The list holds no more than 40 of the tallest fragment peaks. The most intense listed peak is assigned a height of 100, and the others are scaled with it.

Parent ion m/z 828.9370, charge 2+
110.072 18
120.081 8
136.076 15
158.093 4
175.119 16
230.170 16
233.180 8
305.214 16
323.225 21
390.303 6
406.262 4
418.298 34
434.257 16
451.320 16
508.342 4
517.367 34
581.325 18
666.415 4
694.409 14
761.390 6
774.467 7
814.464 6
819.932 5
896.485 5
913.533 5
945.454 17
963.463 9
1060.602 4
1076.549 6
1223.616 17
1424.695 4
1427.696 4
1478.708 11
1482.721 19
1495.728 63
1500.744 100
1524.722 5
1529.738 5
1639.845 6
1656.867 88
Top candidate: [+304.2071]-EFIW[+15.9949]NTLNSGR
Assignment confidence: fairly confident, 90%
Other candidates: n/a
Elemental formula: C68[13C]7H114N18[15N]2O22; Calculated monoisotopic mass: 1655.8592 Da; Precursor error: +0.1 ppm; Matched intensity: 38%; Taxon: Python bivittatus; Observed mass: 1655.859 Da; Order not fixed by the main ion series: N5-G10
Marked peaks:
imm. F 120.081
y1-NH3 158.093
y1 175.119
cleaved tag 305.214
a1 406.262
b1 434.257
b2 581.325
a3 666.415
b3 694.409
y7 761.390
parent-H2O^2 819.932
b4 896.485
y8-H2O 945.454
y8 963.463
y9 1076.549
y10 1223.616
parent 1656.867

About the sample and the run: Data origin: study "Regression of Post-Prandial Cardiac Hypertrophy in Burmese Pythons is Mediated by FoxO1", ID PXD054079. Sample from Python bivittatus. Conditions of this sample: material: heart ventricle tissue; mixed: pooled feeding timepoints (TMT multiplex). Protein cleavage by trypsin. These spectra were measured on Q Exactive HF-X. Note that fragments of known charge are reported as if singly charged.